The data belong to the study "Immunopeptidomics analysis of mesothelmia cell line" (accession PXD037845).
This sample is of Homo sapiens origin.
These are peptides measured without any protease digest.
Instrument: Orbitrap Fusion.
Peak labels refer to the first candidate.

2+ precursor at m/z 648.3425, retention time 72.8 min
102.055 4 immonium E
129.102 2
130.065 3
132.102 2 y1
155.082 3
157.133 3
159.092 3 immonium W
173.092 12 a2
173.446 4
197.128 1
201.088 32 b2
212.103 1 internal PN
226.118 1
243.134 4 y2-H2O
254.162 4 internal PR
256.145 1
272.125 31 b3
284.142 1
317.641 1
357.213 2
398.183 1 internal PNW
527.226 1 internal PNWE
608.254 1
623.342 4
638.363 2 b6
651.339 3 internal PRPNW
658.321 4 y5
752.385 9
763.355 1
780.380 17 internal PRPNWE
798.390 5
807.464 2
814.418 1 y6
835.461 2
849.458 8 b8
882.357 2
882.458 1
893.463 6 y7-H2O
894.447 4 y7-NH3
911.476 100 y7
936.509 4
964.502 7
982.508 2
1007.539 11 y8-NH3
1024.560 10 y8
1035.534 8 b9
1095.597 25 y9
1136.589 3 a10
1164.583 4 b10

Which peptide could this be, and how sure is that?
AEALPRPNWEL, 0.99

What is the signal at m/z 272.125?
m/z 272.125 is identified as b3, representing the first 3 residues (AEA), charge 1+.

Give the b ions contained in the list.
b2, b3, b6, b8, b9 and b10.

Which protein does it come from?
Transmembrane protein 131 (TMEM131, Q92545), residues 1108 to 1118.

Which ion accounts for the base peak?
m/z 911.476 is due to y7, that is, the last 7 residues (PRPNWEL), charge 1+.